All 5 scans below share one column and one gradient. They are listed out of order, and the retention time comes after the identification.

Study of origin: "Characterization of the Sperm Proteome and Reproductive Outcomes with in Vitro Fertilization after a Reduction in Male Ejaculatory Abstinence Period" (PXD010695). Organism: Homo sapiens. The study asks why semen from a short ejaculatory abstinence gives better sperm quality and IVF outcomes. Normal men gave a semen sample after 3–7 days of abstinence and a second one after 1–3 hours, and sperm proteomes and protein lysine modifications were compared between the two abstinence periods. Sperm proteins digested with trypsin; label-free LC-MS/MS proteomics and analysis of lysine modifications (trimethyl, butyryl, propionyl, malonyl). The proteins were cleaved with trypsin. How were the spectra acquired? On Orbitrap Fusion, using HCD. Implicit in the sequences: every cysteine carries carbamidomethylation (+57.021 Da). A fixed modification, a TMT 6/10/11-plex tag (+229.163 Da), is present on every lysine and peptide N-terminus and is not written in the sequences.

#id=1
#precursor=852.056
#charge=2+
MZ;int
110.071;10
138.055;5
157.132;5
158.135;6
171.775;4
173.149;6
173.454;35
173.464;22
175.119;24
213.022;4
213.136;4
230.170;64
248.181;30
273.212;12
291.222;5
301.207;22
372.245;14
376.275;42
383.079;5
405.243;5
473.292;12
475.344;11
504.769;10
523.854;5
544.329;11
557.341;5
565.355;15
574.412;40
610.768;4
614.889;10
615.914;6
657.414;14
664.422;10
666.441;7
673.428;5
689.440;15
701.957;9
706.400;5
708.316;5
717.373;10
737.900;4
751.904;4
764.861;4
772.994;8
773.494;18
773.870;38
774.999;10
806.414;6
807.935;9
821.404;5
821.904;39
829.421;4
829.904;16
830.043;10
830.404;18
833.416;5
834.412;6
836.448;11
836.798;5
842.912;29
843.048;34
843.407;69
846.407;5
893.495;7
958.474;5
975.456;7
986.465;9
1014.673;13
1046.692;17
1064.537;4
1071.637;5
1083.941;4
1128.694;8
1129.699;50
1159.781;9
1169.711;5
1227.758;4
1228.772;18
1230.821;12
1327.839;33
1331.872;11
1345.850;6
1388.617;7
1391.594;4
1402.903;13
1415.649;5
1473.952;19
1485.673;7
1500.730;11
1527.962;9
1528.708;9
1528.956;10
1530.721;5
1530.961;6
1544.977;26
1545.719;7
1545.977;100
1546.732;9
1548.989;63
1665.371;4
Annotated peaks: 376.275: y1+, 475.344: y2+, 574.412: y3+, 689.440: y4+, 1046.692: y5+, 523.854: y5++, 1159.781: y6+, 1230.821: y7+, 615.914: y7++, 1331.872: y8+, 666.441: y8++, 1402.903: y9+, 701.957: y9++, 301.207: b1+, 372.245: b2+, 473.292: b3+, 544.329: b4+, 657.414: b5+, 1014.673: b6+, 1129.699: b7+, 565.355: b7++, 1228.772: b8+, 614.889: b8++, 1327.839: b9+, 664.422: b9++, 273.212: a1+, 843.048: p-H2O++, 230.170: tag ion
First choice: AATALKDVVK, very high
Recorded at 22.5 min

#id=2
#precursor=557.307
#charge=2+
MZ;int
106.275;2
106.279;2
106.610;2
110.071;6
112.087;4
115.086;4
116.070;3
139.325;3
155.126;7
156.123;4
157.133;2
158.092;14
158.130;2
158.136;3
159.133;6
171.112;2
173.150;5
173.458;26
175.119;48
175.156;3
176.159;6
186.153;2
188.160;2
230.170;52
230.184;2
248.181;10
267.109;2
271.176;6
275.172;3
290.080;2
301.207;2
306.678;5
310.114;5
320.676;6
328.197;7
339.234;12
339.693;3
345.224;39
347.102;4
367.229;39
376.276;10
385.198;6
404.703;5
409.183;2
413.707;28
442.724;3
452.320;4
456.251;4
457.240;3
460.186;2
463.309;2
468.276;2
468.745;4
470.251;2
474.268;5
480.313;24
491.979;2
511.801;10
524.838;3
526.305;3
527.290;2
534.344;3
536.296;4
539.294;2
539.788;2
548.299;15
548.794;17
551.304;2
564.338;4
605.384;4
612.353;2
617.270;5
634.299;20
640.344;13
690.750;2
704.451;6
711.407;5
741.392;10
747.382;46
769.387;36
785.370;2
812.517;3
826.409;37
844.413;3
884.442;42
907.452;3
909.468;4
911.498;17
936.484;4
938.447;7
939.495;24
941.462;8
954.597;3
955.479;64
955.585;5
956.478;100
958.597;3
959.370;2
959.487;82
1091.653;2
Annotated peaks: 175.119: y1+, 345.224: y3+, 474.268: y4+, 634.299: y5+, 747.382: y6+, 367.229: b1+, 480.313: b2+, 640.344: b3+, 769.387: b4+, 385.198: b4++, 826.409: b5+, 413.707: b5++, 939.495: b6+, 470.251: b6++, 158.092: y1-NH3+, 271.176: y2-NH3+, 328.197: y3-NH3+, 457.240: y4-NH3+, 617.270: y5-NH3+, 404.703: b5-H2O++, 339.234: a1+, 452.320: a2+, 612.353: a3+, 741.392: a4+, 911.498: a6+, 548.299: p-H2O++, 548.794: p-NH3++, 171.112: int(GL), 290.080: int(CE), 347.102: int(CEG), 460.186: int(ICEG), 110.071: immonium H, 112.087: immonium R-NH3, 230.170: tag ion
First choice: HICEGLR, very high
Recorded at 12.6 min

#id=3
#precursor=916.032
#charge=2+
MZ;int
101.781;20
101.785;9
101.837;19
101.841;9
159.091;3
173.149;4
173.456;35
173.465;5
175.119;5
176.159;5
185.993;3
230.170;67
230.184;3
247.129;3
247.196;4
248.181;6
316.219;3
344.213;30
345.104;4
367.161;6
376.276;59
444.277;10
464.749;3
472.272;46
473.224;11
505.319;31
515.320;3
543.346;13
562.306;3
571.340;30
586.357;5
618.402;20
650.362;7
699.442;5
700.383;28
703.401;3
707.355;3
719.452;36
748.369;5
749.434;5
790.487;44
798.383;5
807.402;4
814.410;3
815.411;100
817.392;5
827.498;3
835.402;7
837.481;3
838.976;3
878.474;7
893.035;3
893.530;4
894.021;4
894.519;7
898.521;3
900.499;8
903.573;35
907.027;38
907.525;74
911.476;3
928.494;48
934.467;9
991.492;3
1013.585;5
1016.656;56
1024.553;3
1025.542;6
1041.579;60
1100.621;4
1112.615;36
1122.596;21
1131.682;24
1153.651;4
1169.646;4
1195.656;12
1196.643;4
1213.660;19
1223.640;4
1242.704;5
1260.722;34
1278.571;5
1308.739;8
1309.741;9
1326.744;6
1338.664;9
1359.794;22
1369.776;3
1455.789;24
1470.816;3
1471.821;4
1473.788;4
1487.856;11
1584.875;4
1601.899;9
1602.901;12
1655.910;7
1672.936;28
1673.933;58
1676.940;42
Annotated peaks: 376.276: y1+, 505.319: y2+, 618.402: y3+, 719.452: y4+, 790.487: y5+, 903.573: y6+, 1016.656: y7+, 1131.682: y8+, 1260.722: y9+, 1359.794: y10+, 1487.856: y11+, 344.213: b1+, 472.272: b2+, 571.340: b3+, 700.383: b4+, 815.411: b5+, 928.494: b6+, 1041.579: b7+, 1112.615: b8+, 1213.660: b9+, 1326.744: b10+, 1455.789: b11+, 1242.704: y9-H2O+, 1470.816: y11-NH3+, 798.383: b5-NH3+, 911.476: b6-NH3+, 1024.553: b7-NH3+, 1195.656: b9-H2O+, 1196.643: b9-NH3+, 1308.739: b10-H2O+, 316.219: a1+, 444.277: a2+, 543.346: a3+, 900.499: a6+, 1013.585: a7+, 907.027: p-H2O++, 907.525: p-NH3++, 230.170: tag ion, 1309.741: b10-H2O+ iso1, 1471.821: y11-NH3+ iso1
First choice: NQVEDLLATLEK, very high
Recorded at 35.0 min

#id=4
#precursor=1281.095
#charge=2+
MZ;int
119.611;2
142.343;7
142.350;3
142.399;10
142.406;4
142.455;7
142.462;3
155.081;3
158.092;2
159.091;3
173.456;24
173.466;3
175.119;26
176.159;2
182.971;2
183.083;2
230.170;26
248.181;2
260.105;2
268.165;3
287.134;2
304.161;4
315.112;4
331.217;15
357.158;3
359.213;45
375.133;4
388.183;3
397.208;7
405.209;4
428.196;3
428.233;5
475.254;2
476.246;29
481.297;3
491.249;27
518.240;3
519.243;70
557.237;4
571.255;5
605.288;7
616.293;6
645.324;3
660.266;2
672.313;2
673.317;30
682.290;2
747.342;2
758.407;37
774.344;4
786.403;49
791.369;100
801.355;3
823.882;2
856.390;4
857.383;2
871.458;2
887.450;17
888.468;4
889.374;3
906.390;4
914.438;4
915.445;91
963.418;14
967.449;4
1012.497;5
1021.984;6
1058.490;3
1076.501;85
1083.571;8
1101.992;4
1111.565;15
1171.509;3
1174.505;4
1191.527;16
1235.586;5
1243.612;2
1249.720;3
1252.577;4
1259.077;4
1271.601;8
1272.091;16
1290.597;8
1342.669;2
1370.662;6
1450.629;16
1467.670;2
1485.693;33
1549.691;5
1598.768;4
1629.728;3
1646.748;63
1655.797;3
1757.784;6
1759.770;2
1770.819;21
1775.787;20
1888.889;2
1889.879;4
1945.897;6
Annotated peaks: 175.119: y1+, 304.161: y2+, 405.209: y3+, 476.246: y4+, 605.288: y5+, 791.369: y6+, 906.390: y7+, 963.418: y8+, 1076.501: y9+, 1191.527: y10+, 1290.597: y11+, 1450.629: y12+, 1549.691: y13+, 1646.748: y14+, 823.882: y14++, 1775.787: y15+, 1888.889: y16+, 1945.897: y17+, 1021.984: y18++, 1101.992: y19++, 359.213: b1+, 519.243: b2+, 616.293: b3+, 673.317: b4+, 786.403: b5+, 915.445: b6+, 1012.497: b7+, 1111.565: b8+, 1271.601: b9+, 1370.662: b10+, 1485.693: b11+, 1598.768: b12+, 1655.797: b13+, 1770.819: b14+, 158.092: y1-NH3+, 287.134: y2-NH3+, 388.183: y3-NH3+, 774.344: y6-NH3+, 889.374: y7-NH3+, 1058.490: y9-H2O+, 1174.505: y10-NH3+, 1629.728: y14-NH3+, 1757.784: y15-H2O+, 1467.670: b11-H2O+, 331.217: a1+, 491.249: a2+, 645.324: a4+, 758.407: a5+, 887.450: a6+, 1083.571: a8+, 1342.669: a10+, 1272.091: p-H2O++, 155.081: int(PG), 260.105: int(VC), 268.165: int(PGI), 315.112: int(CPG), 357.158: int(PVC), 375.133: int(CVD), 397.208: int(PGIE), 428.196: int(CPGI), 571.255: int(PVCVD), 159.091: immonium W, 230.170: tag ion, 1889.879: y16+ iso1
First choice: ECPGIEPVCVDLGDWEATER, very high
Recorded at 31.6 min

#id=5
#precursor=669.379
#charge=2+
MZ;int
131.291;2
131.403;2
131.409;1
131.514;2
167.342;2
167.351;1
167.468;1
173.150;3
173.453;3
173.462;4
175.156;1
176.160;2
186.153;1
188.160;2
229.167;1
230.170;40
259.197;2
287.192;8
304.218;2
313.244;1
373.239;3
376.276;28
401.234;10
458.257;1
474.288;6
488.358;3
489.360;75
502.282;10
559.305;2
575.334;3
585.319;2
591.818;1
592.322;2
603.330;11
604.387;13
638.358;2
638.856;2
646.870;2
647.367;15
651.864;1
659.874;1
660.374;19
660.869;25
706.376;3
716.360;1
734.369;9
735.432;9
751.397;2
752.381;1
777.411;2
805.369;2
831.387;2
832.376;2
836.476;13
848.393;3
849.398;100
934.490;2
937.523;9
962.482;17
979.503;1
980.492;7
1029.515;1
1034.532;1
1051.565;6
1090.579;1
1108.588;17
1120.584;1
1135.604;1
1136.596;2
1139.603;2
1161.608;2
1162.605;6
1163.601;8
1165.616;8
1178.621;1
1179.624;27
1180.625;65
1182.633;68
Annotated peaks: 376.276: y1+, 489.360: y2+, 604.387: y3+, 735.432: y4+, 836.476: y5+, 937.523: y6+, 1051.565: y7+, 287.192: b1+, 401.234: b2+, 502.282: b3+, 603.330: b4+, 734.369: b5+, 849.398: b6+, 962.482: b7+, 1034.532: y7-NH3+, 585.319: b4-H2O+, 716.360: b5-H2O+, 831.387: b6-H2O+, 832.376: b6-NH3+, 259.197: a1+, 373.239: a2+, 474.288: a3+, 575.334: a4+, 706.376: a5+, 934.490: a7+, 660.374: p-H2O++, 660.869: p-NH3++, 230.170: tag ion
First choice: GNTTMDIK, very high
Recorded at 18.4 min